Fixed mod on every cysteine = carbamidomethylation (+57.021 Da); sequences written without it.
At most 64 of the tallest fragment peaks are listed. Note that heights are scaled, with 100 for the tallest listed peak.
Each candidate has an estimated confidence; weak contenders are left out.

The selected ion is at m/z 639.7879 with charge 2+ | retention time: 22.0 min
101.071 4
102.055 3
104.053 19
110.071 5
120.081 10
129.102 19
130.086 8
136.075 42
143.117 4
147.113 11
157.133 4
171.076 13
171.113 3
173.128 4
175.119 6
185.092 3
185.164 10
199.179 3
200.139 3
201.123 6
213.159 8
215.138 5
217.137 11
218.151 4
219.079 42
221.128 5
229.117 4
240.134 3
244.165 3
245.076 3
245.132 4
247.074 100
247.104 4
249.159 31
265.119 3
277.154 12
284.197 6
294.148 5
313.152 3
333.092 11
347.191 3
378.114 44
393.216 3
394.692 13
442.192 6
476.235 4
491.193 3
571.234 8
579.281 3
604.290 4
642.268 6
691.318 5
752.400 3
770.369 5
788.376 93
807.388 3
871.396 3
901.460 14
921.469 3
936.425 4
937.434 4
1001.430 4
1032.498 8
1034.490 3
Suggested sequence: DMMLPSQEEAK (prob. 0.99)
PTMs: none
Chemical formula: C52H87N13O20S2
Precursor error: -1.5 ppm
Cleavages seen: 9 of 10
Organism: Arabidopsis thaliana
Neutral mass: 1277.561 Da
Order not shown by the fragments: D1-M2
Labelled peaks:
101.071 4 immonium Q
102.055 3 immonium E
104.053 19 immonium M
110.071 5 unassigned
120.081 10 unassigned
129.102 19 y1-H2O
130.086 8 y1-NH3
136.075 42 unassigned
143.117 4 unassigned
147.113 11 y1
157.133 4 unassigned
171.076 13 unassigned
171.113 3 unassigned
173.128 4 unassigned
175.119 6 unassigned
185.092 3 PS internal
185.164 10 unassigned
199.179 3 unassigned
200.139 3 y2-H2O
201.123 6 y2-NH3
213.159 8 unassigned
215.138 5 unassigned
217.137 11 ML-CO internal
218.151 4 y2
219.079 42 a2
221.128 5 unassigned
229.117 4 unassigned
240.134 3 unassigned
244.165 3 unassigned
245.076 3 unassigned
245.132 4 ML internal
247.074 100 b2
247.104 4 unassigned
249.159 31 unassigned
265.119 3 unassigned
277.154 12 unassigned
284.197 6 unassigned
294.148 5 unassigned
313.152 3 PSQ internal
333.092 11 unassigned
347.191 3 y3
378.114 44 b3
393.216 3 unassigned
394.692 13 y7 2+
442.192 6 PSQE internal
476.235 4 y4
491.193 3 b4
571.234 8 PSQEE internal
579.281 3 unassigned
604.290 4 y5
642.268 6 PSQEEA internal
691.318 5 y6
752.400 3 unassigned
770.369 5 y7-H2O
788.376 93 y7
807.388 3 unassigned
871.396 3 unassigned
901.460 14 y8
921.469 3 unassigned
936.425 4 unassigned
937.434 4 unassigned
1001.430 4 unassigned
1032.498 8 y9
1034.490 3 unassigned

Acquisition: Sample from Arabidopsis thaliana. Sample details: material: anthers; time: flower stage 12-15; genotype: wild type; extract: anti-FLAG immunoprecipitation. The digestion used trypsin. The instrument in this experiment was LTQ; ions were fragmented by HCD.